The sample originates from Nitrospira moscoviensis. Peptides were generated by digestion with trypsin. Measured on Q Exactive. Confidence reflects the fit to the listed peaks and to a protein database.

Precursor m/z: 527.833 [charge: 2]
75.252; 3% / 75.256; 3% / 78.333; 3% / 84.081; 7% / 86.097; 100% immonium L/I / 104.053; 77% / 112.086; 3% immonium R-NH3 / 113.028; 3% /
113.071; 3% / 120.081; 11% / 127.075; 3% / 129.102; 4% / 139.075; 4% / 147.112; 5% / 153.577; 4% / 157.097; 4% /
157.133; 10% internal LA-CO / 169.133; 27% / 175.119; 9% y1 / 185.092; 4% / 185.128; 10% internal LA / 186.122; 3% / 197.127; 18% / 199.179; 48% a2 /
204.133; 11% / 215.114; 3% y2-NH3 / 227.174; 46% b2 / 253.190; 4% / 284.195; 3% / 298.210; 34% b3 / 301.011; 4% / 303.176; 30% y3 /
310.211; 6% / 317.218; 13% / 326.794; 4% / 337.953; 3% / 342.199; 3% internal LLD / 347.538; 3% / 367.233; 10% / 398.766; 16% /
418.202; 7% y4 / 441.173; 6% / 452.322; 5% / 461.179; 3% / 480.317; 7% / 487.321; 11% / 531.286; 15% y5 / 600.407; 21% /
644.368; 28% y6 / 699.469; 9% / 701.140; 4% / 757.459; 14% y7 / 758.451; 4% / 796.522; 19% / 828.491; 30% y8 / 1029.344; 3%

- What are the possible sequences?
  - LLAILLDAGR - 0.99
Another precursor seems to contribute: AGMPVLGILGK/2 at m/z 528.32, with 147.11 y1 | 204.13 y2 | 317.22 y3 | 487.32 y5 | 600.41 y6 | 699.47 y7 | 796.52 y8